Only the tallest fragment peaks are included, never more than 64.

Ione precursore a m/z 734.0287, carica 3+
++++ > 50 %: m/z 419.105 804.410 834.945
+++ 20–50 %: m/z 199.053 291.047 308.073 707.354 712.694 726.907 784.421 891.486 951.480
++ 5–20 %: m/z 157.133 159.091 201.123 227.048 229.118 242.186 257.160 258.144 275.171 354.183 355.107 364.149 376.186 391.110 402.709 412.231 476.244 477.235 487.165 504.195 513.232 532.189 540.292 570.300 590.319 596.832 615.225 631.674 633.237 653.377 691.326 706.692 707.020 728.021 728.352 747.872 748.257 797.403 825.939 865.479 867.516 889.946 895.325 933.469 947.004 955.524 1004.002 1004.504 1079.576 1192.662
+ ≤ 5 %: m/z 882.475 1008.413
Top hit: C(+39.99)M(+15.99)QLTDFILKFPHSAHQK (90%)
Calculated mass: 2199.0605 Da; Matched intensity: 80%; Bond coverage: 14 of 17; Source protein: Large ribosomal subunit protein eL14 (RPL14, P50914); Precursor neutral mass: 2199.064 Da; Residues the ladder does not order: C1-M2, S14-A15, Q17-K18
Matched peaks:
| m/z | ion |
|---|---|
| 275.171 | y(2) |
| 412.231 | y(3) |
| 570.300 | y(5) |
| 707.354 | y(6) |
| 354.183 | y(6)^2 |
| 804.410 | y(7) |
| 402.709 | y(7)^2 |
| 951.480 | y(8) |
| 476.244 | y(8)^2 |
| 1079.576 | y(9) |
| 540.292 | y(9)^2 |
| 1192.662 | y(10) |
| 596.832 | y(10)^2 |
| 653.377 | y(11)^2 |
| 726.907 | y(12)^2 |
| 784.421 | y(13)^2 |
| 834.945 | y(14)^2 |
| 891.486 | y(15)^2 |
| 955.524 | y(16)^2 |
| 291.047 | b(2) |
| 419.105 | b(3) |
| 532.189 | b(4) |
| 633.237 | b(5) |
| 748.257 | b(6) |
| 895.325 | b(7) |
| 1008.413 | b(8) |
| 257.160 | y(2)-H2O |
| 258.144 | y(2)-NH3 |
| 933.469 | y(8)-H2O |
| 825.939 | y(14)-H2O^2 |
| 882.475 | y(15)-H2O^2 |
| 947.004 | y(16)-NH3^2 |
| 227.048 | b(2)-CH4SO |
| 355.107 | b(3)-CH4SO |
| 615.225 | b(5)-H2O |
| 391.110 | a(3) |
| 504.195 | a(4) |
| 712.694 | p-CH4SO^3 |
| 728.021 | p-H2O^3 |
| 728.352 | p-NH3^3 |
| 242.186 | internal LK |
| 364.149 | internal TDF |
| 376.186 | internal DFI |
| 477.235 | internal LTDF |

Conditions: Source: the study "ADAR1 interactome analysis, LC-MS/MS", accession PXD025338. Source species: Homo sapiens. Conditions of this sample: strain: HEK-293T; material: cells. Peptides were produced with trypsin as the protease. Precursors were fragmented using HCD; instrument: Q Exactive.